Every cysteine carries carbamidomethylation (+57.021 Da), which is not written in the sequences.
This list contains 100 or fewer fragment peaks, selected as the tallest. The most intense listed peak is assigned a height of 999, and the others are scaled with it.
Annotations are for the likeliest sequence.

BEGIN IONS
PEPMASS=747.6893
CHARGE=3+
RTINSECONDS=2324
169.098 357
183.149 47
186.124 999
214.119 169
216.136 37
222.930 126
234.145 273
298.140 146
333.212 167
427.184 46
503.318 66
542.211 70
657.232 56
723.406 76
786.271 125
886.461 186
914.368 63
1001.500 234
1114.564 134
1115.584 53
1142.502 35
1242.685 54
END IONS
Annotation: 169.098: int PA, 186.124: a2, 214.119: b2, 216.136: y2-H2O, 234.145: y2, 298.140: int PAE, 333.212: y3, 427.184: int PAEE, 503.318: y5, 542.211: int PAEED, 723.406: y7, 886.461: y8, 1001.500: y9, 1114.564: y10, 1242.685: y11
Sequence: NVPAEEDDEKIDYGYGLVSK
Estimated confidence: fairly high, 90%
Runners-up: none in contention
Mods: none
Elemental formula: C98H149N23O37
Error: -1.1 ppm
Cleavages seen: 9 of 19
Source protein: Eburicol 14-alpha-demethylase (SMACR_05737, A0A8S8ZRW9)
Protein's organism: Sordaria macrospora
Order not shown by the fragments: N1-V2, P3-E9, G14-Y15, G16-L17, S19-K20

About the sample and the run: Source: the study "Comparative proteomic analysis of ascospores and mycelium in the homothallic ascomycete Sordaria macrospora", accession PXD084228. The material is from Sordaria macrospora. Experimental condition: genotype: wild type; medium: SWG medium. The proteins had been digested by trypsin. Fragment spectra were generated by HCD and measured on Q Exactive HF.